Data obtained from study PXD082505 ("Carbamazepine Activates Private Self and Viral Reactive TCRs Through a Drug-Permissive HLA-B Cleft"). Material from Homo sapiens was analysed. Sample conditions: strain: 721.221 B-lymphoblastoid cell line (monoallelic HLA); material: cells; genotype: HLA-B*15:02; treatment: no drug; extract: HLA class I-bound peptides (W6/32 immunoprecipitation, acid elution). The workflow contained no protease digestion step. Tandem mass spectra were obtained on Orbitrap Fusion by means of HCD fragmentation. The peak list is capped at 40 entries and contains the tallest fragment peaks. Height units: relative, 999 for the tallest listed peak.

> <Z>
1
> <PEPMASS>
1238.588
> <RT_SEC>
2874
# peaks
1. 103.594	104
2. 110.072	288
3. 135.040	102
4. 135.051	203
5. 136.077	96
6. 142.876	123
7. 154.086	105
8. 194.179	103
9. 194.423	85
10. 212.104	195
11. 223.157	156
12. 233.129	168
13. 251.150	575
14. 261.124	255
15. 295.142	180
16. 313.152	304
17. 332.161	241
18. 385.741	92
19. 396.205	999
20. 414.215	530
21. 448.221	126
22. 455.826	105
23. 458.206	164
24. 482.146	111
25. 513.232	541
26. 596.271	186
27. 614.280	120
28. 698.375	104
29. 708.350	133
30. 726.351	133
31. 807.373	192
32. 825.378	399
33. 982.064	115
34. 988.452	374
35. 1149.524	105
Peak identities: y_4 = 513.23; y_5 +T = 614.28; y_7 +PN = 825.38; y_8 +Y = 988.45; b_2 +HL = 251.15; b_3 +Y = 414.22; b_6 +PNT = 726.35; y_5-H2O = 596.27; y_7-H2O = 807.37; b_6-H2O = 708.35; a_2 = 223.16; int. PN = 212.10; int. YP-CO = 233.13; int. YP = 261.12; int. PNT-H2O = 295.14; int. PNT = 313.15; int. PYA = 332.16; H immonium = 110.07; Y immonium = 136.08
Candidate sequences:
* HLYPNTPYAY (confidence 90%)
Mods: none | Monoisotopic mass: 1237.5768 Da | Explained intensity: 65% | Source protein: DNA repair nuclease/redox regulator APEX1 (APEX1, P27695) | Organism: Homo sapiens | Neutral mass: 1237.581 Da | Order not fixed by the main ion series: H1-L2, P4-N5, P7-Y10